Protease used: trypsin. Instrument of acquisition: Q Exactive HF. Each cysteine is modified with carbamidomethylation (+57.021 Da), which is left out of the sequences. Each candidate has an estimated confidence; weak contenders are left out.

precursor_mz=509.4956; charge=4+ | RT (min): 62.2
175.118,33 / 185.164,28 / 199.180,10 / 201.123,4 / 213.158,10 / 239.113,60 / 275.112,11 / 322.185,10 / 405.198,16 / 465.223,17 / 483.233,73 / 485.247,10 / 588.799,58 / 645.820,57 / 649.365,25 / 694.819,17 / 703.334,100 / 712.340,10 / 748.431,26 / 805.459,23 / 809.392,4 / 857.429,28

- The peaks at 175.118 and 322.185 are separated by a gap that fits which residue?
  The gap is 147.067, which matches phenylalanine (F), residue mass 147.068.

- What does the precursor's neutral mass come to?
  It is 2033.953 Da, since (m/z − 1.00728) × 4 gives that value.

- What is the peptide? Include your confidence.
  {"HTPFFDNYRPQFYFR": "confident"}

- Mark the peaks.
  m/z 175.118: y1+
m/z 322.185: y2+
m/z 485.247: y3+
m/z 857.429: y6+
m/z 588.799: y8++
m/z 645.820: y9++
m/z 703.334: y10++
m/z 239.113: b2+
m/z 483.233: b4+
m/z 694.819: y10-NH3++
m/z 465.223: b4-H2O+

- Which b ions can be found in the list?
  b2 and b4.

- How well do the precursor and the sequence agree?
  Referenced to the computed m/z of 509.4957, the error is -0.2 ppm.

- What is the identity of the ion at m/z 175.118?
  What appears at m/z 175.118 is y1+, namely the last residue (R), charge 1+.